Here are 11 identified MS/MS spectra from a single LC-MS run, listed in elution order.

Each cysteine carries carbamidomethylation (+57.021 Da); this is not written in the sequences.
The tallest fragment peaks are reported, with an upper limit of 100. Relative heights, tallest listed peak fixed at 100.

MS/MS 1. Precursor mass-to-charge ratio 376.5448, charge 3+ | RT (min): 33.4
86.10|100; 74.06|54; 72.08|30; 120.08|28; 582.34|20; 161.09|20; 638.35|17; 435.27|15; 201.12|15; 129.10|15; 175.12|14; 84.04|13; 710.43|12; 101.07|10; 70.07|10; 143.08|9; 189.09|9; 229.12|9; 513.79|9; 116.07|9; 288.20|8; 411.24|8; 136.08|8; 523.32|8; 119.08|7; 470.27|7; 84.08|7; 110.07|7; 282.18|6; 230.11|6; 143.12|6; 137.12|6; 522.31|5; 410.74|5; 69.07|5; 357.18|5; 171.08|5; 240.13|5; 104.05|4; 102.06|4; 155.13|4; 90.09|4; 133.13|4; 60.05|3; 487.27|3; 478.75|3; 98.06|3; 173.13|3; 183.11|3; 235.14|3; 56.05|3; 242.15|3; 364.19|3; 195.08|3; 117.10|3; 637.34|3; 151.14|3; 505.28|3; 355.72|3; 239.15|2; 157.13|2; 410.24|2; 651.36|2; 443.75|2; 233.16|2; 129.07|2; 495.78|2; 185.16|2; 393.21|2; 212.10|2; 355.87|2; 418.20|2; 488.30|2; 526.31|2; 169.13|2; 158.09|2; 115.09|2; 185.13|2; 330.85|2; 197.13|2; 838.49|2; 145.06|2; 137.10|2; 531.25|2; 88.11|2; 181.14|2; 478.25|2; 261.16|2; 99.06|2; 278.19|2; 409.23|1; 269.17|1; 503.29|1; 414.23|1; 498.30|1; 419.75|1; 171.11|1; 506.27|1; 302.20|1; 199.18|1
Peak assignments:
60.05: Imm-S
74.06: a1
84.04: Imm-Q-NH3
84.08: Imm-K-NH3
86.10: Imm-L/I
101.07: Imm-Q
120.08: Imm-F
158.09: y1-NH3
161.09: a2
171.08: b2-H2O
175.12: y1
189.09: b2
212.10: internal-TQ-H2O
230.11: internal-TQ
288.20: y2
355.72: y5 2+
411.24: y6-NH3 2+
419.75: y6 2+
435.27: y3
470.27: y7 2+
505.28: y8-NH3 2+
513.79: y8 2+
582.34: y4
710.43: y5
838.49: y6
Rank 1: TSTQKFFLR [confident, 99%]
Error: -0.8 ppm | Bonds covered: 8 of 8 | Residues the ladder does not order: none

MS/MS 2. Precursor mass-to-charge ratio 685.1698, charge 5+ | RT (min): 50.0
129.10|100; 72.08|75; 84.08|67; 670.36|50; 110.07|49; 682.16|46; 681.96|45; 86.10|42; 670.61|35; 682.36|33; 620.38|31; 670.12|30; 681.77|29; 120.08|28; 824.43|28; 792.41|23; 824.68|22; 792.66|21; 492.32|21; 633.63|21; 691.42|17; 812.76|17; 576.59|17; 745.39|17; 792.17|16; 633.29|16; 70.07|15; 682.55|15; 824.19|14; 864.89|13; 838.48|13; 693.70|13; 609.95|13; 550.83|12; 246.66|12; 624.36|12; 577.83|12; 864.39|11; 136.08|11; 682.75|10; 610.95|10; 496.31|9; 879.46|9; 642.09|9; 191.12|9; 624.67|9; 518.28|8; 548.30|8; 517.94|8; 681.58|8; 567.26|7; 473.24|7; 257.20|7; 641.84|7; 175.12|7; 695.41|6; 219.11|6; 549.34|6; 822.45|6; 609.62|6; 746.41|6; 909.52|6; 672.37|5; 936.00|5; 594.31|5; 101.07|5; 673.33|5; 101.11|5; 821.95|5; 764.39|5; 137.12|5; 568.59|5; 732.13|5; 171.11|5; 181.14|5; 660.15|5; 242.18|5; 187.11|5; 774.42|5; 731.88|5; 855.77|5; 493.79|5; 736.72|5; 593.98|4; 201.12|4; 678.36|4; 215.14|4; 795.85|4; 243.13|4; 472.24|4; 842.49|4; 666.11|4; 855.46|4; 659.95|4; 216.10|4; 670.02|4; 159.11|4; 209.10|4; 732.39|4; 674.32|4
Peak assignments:
84.08: Imm-K-NH3
86.10: Imm-L/I
101.07: Imm-Q
101.11: a1
110.07: Imm-H
129.10: b2 2+
175.12: y1
257.20: b2
472.24: internal-DLKD
493.79: b8 2+
517.94: b13 3+
518.28: b13 3+ 13C
548.30: y14 3+
593.98: b15 3+
594.31: b15 3+ 13C
670.02: y17 3+
672.37: b11 2+
681.58: prec-H2O 5+
681.77: prec-NH3 5+
681.96: prec-NH3 5+ 13C
682.16: prec-NH3 5+ 13C2
682.36: prec-NH3 5+ 13C3
693.70: y18 3+
736.72: y19 3+
745.39: b6
774.42: y20 3+
812.76: y21 3+
821.95: y14 2+
822.45: y14 2+ 13C
824.43: b14-NH3 2+
855.46: y22 3+
855.77: b22 3+
879.46: y15 2+
936.00: y16 2+
Rank 1: KKLEMDLKDLEAHIDSANKNRDEAIKQLR [fairly confident, 90%]
Error: -0.6 ppm | Bonds covered: 13 of 28 | Residues the ladder does not order: L3-D6, S16-D22, E23-L28

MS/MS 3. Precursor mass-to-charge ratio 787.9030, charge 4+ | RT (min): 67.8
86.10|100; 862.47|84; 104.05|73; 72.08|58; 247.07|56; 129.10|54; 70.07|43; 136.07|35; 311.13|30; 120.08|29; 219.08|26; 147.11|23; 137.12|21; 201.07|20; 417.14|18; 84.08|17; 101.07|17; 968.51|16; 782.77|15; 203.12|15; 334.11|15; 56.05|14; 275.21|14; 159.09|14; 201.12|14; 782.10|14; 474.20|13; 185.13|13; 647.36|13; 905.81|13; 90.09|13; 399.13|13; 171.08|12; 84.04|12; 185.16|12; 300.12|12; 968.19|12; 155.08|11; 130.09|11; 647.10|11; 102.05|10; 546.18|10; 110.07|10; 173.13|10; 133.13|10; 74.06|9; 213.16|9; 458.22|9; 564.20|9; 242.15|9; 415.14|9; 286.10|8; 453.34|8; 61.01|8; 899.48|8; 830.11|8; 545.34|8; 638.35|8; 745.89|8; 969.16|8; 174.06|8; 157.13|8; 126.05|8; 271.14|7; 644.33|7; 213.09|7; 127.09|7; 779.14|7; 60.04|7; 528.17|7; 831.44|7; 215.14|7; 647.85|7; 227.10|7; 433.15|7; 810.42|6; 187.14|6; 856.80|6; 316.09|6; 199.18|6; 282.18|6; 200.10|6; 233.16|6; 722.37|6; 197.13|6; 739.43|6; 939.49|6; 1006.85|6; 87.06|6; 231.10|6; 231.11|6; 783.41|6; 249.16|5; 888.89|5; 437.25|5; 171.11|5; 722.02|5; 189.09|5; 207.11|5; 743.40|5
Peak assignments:
60.04: Imm-S
70.07: Imm-P
72.08: Imm-V
74.06: y1 2+
84.04: Imm-E-H2O
84.08: Imm-K-NH3
86.10: Imm-L/I
101.07: Imm-Q
102.05: Imm-E
104.05: Imm-M
129.10: y1-H2O
130.09: y1-NH3
136.07: Imm-Y
147.11: y1
171.08: internal-ST-H2O
185.16: internal-IV-CO
189.09: internal-ST
213.09: internal-TE-H2O
213.16: internal-IV
219.08: a2
227.10: internal-EP
231.10: internal-TE
247.07: b2
275.21: y2
316.09: b3-H2O
334.11: b3
417.14: b4-H2O
433.15: internal-DSTE
546.18: b5-H2O
564.20: b5
739.43: y6
743.40: y18 3+
783.41: prec-H2O 4+
830.11: y20 3+
862.47: y21 3+
968.19: y24 3+
Rank 1: MDSTEPPYSQKRYEEIVKEVSTYIKK [fairly confident, 90%]
Error: +1.0 ppm | Bonds covered: 8 of 25 | Residues the ladder does not order: M1-D2, T4-E5, P7-Y8, S9-V20, S21-I24

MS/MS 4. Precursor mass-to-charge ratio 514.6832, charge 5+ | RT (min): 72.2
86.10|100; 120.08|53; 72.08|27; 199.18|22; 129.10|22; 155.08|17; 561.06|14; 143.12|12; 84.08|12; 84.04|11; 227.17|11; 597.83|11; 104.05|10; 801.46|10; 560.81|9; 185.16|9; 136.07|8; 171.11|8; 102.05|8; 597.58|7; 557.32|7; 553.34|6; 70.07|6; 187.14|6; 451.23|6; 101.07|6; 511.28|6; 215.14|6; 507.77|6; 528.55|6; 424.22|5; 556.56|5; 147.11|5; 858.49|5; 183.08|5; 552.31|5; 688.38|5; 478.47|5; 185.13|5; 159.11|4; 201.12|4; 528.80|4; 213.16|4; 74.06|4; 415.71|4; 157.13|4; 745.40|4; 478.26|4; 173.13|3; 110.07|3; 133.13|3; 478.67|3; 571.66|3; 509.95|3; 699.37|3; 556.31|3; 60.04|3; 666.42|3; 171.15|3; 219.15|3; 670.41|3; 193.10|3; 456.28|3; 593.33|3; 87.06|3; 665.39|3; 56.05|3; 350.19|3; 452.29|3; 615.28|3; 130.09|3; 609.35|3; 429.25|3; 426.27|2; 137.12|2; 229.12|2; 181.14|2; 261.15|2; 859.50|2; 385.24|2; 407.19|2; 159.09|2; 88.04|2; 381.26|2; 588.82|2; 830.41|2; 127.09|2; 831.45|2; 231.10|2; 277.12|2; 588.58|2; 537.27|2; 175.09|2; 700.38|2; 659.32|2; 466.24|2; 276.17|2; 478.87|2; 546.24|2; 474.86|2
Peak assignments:
72.08: Imm-V
74.06: y1 2+
84.04: a1
84.08: Imm-K-NH3
86.10: Imm-L/I
87.06: Imm-N
101.07: Imm-Q
102.05: Imm-E
104.05: Imm-M
120.08: Imm-F
129.10: y1-H2O
130.09: y1-NH3
136.07: Imm-Y
147.11: y1
155.08: a2
157.13: internal-LA-CO
183.08: b2
185.13: internal-LA
187.14: internal-TL-CO
199.18: internal-LL-CO
201.12: internal-EV-CO
215.14: internal-TL
227.17: internal-LL
229.12: internal-EV
231.10: internal-ET
261.15: y2
276.17: internal-FK
277.12: internal-FE
350.19: y5 2+
407.19: y3-NH3
415.71: y6 2+
424.22: y3
429.25: internal-LLAM
451.23: y7 2+
478.26: y19 5+
478.47: y19 5+ 13C
478.67: y19 5+ 13C2
478.87: y19 5+ 13C3
507.77: y8 2+
511.28: prec-NH3 5+
552.31: y4
571.66: y14 3+
597.83: b10-H2O 2+
615.28: b5
699.37: y5
830.41: y6
Rank 1: (-17.03)-QAFERLEVKKETLLAMFKYNK [confident, 99%]
Error: +0.9 ppm | Bonds covered: 11 of 20 | Residues the ladder does not order: Q1-A2, F3-R5, L6-E7, V8-L13

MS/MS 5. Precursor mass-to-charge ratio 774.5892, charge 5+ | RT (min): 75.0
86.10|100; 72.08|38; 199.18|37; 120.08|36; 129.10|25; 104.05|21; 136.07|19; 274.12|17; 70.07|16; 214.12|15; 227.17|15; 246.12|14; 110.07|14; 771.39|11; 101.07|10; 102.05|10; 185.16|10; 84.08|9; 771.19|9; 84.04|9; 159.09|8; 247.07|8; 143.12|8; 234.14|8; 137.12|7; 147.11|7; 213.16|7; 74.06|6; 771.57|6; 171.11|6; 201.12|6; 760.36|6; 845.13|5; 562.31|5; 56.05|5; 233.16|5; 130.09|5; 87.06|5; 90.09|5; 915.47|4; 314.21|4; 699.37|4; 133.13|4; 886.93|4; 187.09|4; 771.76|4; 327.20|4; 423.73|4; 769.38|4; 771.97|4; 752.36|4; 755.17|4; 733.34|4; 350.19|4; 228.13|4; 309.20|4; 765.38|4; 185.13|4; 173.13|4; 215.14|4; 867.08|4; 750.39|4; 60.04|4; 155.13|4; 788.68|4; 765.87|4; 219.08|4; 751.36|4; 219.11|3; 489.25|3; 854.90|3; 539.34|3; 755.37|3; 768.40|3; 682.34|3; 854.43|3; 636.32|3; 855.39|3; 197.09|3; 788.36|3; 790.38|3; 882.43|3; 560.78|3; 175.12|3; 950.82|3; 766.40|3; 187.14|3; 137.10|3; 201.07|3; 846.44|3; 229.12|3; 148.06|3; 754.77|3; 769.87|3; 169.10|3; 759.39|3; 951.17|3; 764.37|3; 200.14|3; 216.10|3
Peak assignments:
60.04: Imm-S
72.08: Imm-V
74.06: y1 2+
84.04: Imm-E-H2O
84.08: Imm-K-NH3
86.10: Imm-L/I
87.06: Imm-N
101.07: Imm-Q
102.05: Imm-E
104.05: Imm-M
110.07: Imm-H
120.08: Imm-F
129.10: y1-H2O
130.09: y1-NH3
136.07: Imm-Y
143.12: internal-LG-CO
147.11: y1
159.09: Imm-W
171.11: internal-LG
173.13: internal-LS-CO
185.16: internal-VL-CO
197.09: b2-NH3
200.14: internal-NL-CO
201.12: internal-LS
213.16: internal-VL
214.12: b2
216.10: internal-SQ
228.13: internal-NL
229.12: internal-EV
234.14: y2
246.12: internal-SW-CO
274.12: internal-SW
327.20: b3
350.19: y6 2+
423.73: y7 2+
562.31: y5
636.32: b10 2+
682.34: y6-NH3
699.37: y6
733.34: y13 2+
750.39: b12 2+
754.77: y32 5+
846.44: y7
855.39: y15 2+
Rank 1: VNLKYDSWHKEVLSKFGQMLGSNMTEFHSQISK [fairly confident, 90%]
Error: +0.5 ppm | Bonds covered: 12 of 32 | Residues the ladder does not order: K4-K10, E11-V12, L13-Q18, M19-L20, G21-E26, S29-I31

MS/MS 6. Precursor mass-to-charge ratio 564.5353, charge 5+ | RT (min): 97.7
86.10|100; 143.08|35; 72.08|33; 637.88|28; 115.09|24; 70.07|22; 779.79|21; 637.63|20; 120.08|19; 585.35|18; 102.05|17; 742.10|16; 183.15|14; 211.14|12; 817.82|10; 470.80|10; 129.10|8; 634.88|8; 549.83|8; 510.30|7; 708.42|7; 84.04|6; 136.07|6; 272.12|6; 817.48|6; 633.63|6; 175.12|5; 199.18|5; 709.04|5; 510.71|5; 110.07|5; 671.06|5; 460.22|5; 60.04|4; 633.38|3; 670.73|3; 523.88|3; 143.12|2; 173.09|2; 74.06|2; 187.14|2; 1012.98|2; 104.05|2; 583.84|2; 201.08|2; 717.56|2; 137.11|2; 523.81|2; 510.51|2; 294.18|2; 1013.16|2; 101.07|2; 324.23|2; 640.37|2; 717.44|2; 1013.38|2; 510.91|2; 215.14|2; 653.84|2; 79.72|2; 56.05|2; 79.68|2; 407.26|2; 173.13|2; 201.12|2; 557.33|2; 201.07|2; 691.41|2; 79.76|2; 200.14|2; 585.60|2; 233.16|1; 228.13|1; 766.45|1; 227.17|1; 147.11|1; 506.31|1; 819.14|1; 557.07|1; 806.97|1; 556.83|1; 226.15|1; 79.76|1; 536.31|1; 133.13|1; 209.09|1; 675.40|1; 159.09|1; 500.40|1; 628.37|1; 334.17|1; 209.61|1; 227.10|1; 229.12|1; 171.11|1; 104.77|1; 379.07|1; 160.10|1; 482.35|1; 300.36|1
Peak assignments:
60.04: Imm-S
70.07: Imm-P
72.08: Imm-V
74.06: Imm-T
84.04: Imm-E-H2O
86.10: Imm-L/I
102.05: Imm-E
115.09: a2
143.08: b2
143.12: internal-VA-CO
171.11: internal-VA
173.09: internal-AE-CO
175.12: y1
183.15: internal-PL-CO
187.14: internal-LT-CO
199.18: internal-LL-CO
200.14: y3-NH3 2+
201.08: internal-AE
209.09: internal-EP-H2O
211.14: internal-PL
215.14: internal-LT
226.15: internal-PK
227.10: internal-EP
227.17: internal-LL
272.12: b3
324.23: internal-PLL
470.80: y8 2+
506.31: y9 2+
510.30: y23 5+
510.51: y23 5+ 13C
510.71: y23 5+ 13C2
510.91: y23 5+ 13C3
549.83: y10 2+
585.35: y11 2+
634.88: y12 2+
670.73: y18 3+
671.06: y18 3+ 13C
691.41: y13 2+
708.42: y19 3+
742.10: y20 3+
779.79: y21 3+
817.48: y22 3+
817.82: y22 3+ 13C
Rank 1: AAEPLLTLERLTEIVASAPKGELLKR [confident, 99%]
Error: +2.6 ppm | Bonds covered: 14 of 25 | Residues the ladder does not order: E9-E13, P19-K25

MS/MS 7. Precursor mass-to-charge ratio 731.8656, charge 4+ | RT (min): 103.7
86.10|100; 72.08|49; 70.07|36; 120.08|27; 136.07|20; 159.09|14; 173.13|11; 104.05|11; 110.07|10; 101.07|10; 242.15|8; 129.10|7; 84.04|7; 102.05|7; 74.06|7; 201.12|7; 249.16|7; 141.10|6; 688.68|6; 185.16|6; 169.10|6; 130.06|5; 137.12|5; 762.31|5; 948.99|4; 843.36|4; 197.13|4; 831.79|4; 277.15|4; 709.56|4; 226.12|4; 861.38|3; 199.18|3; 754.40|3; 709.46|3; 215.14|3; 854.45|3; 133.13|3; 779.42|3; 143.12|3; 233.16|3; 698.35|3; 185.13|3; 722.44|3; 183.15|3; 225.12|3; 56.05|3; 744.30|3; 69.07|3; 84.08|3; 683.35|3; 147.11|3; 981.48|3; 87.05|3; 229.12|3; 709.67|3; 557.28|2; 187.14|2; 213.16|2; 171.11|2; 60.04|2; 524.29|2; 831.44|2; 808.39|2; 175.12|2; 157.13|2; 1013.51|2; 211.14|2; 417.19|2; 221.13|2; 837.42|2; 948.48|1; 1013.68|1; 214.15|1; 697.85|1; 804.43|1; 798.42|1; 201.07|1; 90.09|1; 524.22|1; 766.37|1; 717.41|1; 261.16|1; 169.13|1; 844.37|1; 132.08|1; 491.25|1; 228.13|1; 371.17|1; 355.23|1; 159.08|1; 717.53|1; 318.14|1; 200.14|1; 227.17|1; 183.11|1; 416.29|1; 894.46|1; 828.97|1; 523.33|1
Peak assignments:
60.04: a1
70.07: Imm-P
72.08: Imm-V
74.06: y1 2+
84.04: Imm-E-H2O
84.08: Imm-K-NH3
86.10: Imm-L/I
101.07: Imm-Q
102.05: Imm-E
104.05: Imm-M
110.07: Imm-H
120.08: Imm-F
129.10: y1-H2O
136.07: Imm-Y
141.10: internal-PA-CO
147.11: y1
159.09: Imm-W
169.10: internal-PA
169.13: internal-VP-CO
173.13: internal-TV-CO
183.11: internal-TV-H2O
185.16: internal-VI-CO
197.13: internal-VP
200.14: y3-NH3 2+
201.12: internal-TV
213.16: internal-VI
214.15: internal-IQ-CO
226.12: internal-PAG
242.15: internal-IQ
416.29: y3
491.25: y8 2+
688.68: y18 3+
697.85: y11 2+
744.30: b6-H2O
754.40: y12 2+
762.31: b6
779.42: y6
843.36: b7-H2O
854.45: y14 2+
861.38: b7
894.46: y7
948.48: y16 2+
981.48: y8
Rank 1: SWSHYTVPAGMTVIQWVSDFSERIK [fairly confident, 90%]
Error: +0.2 ppm | Bonds covered: 11 of 24 | Residues the ladder does not order: S1-T6, P8-A9, G10-M11, T12-V13, Q15-V17, F20-E22, R23-I24

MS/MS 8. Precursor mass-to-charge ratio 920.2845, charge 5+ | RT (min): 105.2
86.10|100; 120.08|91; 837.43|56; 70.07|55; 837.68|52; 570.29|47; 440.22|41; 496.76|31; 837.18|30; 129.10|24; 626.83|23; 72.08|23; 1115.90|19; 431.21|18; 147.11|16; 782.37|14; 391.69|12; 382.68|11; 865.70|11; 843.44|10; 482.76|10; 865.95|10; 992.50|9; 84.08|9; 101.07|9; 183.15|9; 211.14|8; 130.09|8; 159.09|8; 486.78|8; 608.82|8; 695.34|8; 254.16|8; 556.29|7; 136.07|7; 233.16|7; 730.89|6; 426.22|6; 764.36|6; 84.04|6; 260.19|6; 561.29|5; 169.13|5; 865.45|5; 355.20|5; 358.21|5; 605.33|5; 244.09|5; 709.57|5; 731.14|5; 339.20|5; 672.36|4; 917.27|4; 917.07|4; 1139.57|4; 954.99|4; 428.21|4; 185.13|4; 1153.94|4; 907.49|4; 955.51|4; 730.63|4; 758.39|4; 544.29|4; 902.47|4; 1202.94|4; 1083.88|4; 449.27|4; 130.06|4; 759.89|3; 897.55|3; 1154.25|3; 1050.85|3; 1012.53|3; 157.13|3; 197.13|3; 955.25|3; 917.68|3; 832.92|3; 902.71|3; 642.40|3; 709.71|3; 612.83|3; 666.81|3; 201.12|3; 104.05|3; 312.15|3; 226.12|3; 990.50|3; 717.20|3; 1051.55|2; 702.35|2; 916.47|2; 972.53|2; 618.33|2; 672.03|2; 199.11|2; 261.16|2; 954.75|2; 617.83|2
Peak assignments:
70.07: Imm-P
72.08: Imm-V
84.04: Imm-E-H2O
84.08: Imm-K-NH3
86.10: Imm-L/I
101.07: Imm-Q
120.08: Imm-F
129.10: y1-H2O
130.09: y1-NH3
147.11: y1
157.13: internal-LA-CO
159.09: Imm-W
169.13: internal-PV-CO
183.15: internal-PI-CO
185.13: internal-LA
197.13: internal-PV
199.11: internal-PT
201.12: internal-SL
211.14: internal-PI
226.12: internal-PQ
233.16: internal-IF-CO
244.09: internal-QD
254.16: b2
260.19: y2
261.16: internal-IF
312.15: internal-PVD
355.20: b3
358.21: internal-PIF
382.68: b7-H2O 2+
391.69: b7 2+
431.21: b8-H2O 2+
440.22: b8 2+
486.78: y8 2+
496.76: b9 2+
544.29: y9 2+
561.29: b10-H2O 2+
570.29: b10 2+
605.33: y16 3+
608.82: y10 2+
617.83: b11-H2O 2+
618.33: b11-NH3 2+
626.83: b11 2+
642.40: y5
672.03: y18 3+
672.36: y18 3+ 13C
695.34: b6
758.39: y13 2+
764.36: b7-H2O
782.37: b7
843.44: y15 2+
907.49: y16 2+
955.51: y17-NH3 2+
990.50: b26 3+
992.50: b9
1115.90: y29 3+
1139.57: b10
Rank 1: RPTPQDSPIFLPVDDTSFRWVESLKGILADEDSSRPVWLK [fairly confident, 90%]
Error: +4.5 ppm | Bonds covered: 19 of 39 | Residues the ladder does not order: R1-P2, P4-D6, P12-E22, S23-L24, L28-D30, S33-R35, P36-W38

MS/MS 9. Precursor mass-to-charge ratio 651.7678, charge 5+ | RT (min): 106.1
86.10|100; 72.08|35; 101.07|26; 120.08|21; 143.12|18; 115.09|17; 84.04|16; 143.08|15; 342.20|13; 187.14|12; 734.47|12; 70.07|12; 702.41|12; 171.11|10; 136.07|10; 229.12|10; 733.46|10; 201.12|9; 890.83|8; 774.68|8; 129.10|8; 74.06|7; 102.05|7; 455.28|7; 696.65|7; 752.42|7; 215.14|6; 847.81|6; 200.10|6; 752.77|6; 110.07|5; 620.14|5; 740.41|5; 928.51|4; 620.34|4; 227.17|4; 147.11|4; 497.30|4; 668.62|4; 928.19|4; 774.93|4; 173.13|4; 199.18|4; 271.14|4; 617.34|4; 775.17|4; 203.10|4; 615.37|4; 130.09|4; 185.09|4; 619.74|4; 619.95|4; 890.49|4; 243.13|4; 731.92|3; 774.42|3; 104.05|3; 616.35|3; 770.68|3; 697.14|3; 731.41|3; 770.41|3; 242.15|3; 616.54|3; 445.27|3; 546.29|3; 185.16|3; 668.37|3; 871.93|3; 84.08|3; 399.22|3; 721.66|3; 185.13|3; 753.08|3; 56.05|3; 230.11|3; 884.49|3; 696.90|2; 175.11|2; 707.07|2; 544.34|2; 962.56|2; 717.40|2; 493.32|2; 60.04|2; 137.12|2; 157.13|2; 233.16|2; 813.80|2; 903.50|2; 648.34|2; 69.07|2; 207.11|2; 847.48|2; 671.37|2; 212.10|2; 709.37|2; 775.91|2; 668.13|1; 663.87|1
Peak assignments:
60.04: Imm-S
72.08: Imm-V
74.06: y1 2+
84.04: Imm-E-H2O
84.08: Imm-K-NH3
86.10: Imm-L/I
101.07: Imm-Q
102.05: Imm-E
110.07: Imm-H
115.09: a2
120.08: Imm-F
129.10: y1-H2O
130.09: y1-NH3
143.08: b2
147.11: y1
242.15: internal-AVA
271.14: b3
445.27: y4
544.34: y5
615.37: y6
702.41: y7
731.41: y13 2+
752.42: y20 3+
813.80: y22 3+
847.48: y23 3+
890.49: y24 3+
890.83: y24 3+ 13C
928.19: y25 3+
962.56: y9
Rank 1: AAQTTIETAIHSLIETLKNKEFISAVAQVK [fairly confident, 90%]
Error: +3.2 ppm | Bonds covered: 14 of 29 | Residues the ladder does not order: A9-I10, H11-L17, K18-E21, F22-I23, A27-V29

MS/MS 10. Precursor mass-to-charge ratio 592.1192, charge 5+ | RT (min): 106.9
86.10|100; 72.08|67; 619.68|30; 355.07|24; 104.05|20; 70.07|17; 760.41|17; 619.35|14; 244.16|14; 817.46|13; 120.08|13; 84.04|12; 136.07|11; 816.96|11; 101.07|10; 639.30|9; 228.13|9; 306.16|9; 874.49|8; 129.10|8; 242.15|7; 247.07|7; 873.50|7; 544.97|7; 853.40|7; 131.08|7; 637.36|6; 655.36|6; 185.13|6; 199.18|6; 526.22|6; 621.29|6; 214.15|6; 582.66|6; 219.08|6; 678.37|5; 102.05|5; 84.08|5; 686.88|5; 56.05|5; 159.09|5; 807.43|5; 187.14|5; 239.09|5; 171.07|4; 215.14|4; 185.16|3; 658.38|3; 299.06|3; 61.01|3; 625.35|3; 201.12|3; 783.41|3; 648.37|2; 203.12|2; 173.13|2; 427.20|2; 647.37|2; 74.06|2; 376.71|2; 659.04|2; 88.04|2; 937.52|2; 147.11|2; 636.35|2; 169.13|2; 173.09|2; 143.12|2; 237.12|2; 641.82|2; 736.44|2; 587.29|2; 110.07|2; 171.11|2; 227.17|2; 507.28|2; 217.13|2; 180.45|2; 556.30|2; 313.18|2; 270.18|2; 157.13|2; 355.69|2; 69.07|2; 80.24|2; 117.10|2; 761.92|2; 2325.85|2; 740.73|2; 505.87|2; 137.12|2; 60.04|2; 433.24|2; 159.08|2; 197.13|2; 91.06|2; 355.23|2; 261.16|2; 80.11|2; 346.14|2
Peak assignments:
60.04: a1
70.07: Imm-P
72.08: Imm-V
74.06: y1 2+
84.04: Imm-E-H2O
84.08: Imm-K-NH3
86.10: Imm-L/I
88.04: Imm-D
101.07: Imm-Q
102.05: Imm-E
104.05: Imm-M
110.07: Imm-H
120.08: Imm-F
129.10: y1-H2O
131.08: a2
147.11: y1
159.08: b2
187.14: internal-TL-CO
197.13: internal-TL-H2O
199.18: internal-LL-CO
214.15: internal-QL-CO
215.14: internal-TL
219.08: internal-DM-CO
227.17: internal-LL
228.13: internal-VQ
242.15: internal-QL
244.16: y2
247.07: internal-DM
261.16: internal-LF
346.14: internal-VDM
355.23: internal-QLL
427.20: b8 2+
507.28: y12 3+
526.22: b5
544.97: y13 3+
582.66: y14 3+
621.29: b6-H2O
625.35: y15 3+
636.35: y10 2+
639.30: b6
658.38: y16 3+
678.37: y11-NH3 2+
686.88: y11 2+
760.41: y12 2+
816.96: y13 2+
817.46: y13 2+ 13C
853.40: b8
873.50: y14 2+
937.52: y15 2+
Rank 1: SAEHTLVDMVQLLFTRLPQFKEEPK [confident, 99%]
Error: +2.3 ppm | Bonds covered: 13 of 24 | Residues the ladder does not order: S1-A2, E3-T5, V7-D8, R16-E23

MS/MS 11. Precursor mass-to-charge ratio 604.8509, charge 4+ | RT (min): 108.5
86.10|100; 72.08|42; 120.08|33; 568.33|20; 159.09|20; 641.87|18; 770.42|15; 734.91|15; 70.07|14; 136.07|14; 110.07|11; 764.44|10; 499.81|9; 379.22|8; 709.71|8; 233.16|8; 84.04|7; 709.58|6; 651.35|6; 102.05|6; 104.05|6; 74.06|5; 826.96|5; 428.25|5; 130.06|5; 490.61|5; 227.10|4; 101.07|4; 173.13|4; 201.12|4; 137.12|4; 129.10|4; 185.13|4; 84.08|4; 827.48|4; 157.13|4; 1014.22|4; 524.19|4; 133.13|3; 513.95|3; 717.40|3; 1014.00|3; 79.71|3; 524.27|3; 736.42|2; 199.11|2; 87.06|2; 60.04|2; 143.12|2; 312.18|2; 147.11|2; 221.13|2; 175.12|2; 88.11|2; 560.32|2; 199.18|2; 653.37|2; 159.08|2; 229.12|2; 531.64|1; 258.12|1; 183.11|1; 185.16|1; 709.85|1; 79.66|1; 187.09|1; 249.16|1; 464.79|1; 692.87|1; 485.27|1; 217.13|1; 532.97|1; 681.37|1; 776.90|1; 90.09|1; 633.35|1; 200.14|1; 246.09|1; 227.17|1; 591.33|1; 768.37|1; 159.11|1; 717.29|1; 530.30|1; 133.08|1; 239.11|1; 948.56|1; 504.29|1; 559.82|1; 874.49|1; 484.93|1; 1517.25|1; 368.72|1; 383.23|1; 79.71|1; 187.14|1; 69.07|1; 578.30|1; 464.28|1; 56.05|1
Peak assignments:
84.04: Imm-E-H2O
86.10: Imm-L/I
101.07: Imm-Q
102.05: Imm-E
110.07: Imm-H
120.08: Imm-F
136.07: Imm-Y
157.13: internal-LA-CO
159.09: Imm-W
175.12: y1
185.13: internal-LA
199.18: internal-LL-CO
227.17: internal-LL
258.12: internal-AW
379.22: y9 3+
428.25: y10 3+
464.28: y7 2+
499.81: y8 2+
504.29: b4
513.95: y12 3+
559.82: y9-NH3 2+
568.33: y9 2+
633.35: b5-H2O
641.87: y10 2+
651.35: b5
734.91: y11 2+
764.44: b6
770.42: y12 2+
826.96: y13 2+
874.49: y14-H2O 2+
948.56: b8
Rank 1: ARLYFLLAWFHAIIQERLR [confident, 99%]
Error: +2.2 ppm | Bonds covered: 10 of 18 | Residues the ladder does not order: A1-Y4, I13-L18

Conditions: Species of origin: Homo sapiens. The sample: strain: U2OS; material: cells; method: SILAC labelling, Q Exactive. enzyme=trypsin. Fragmentation used: HCD.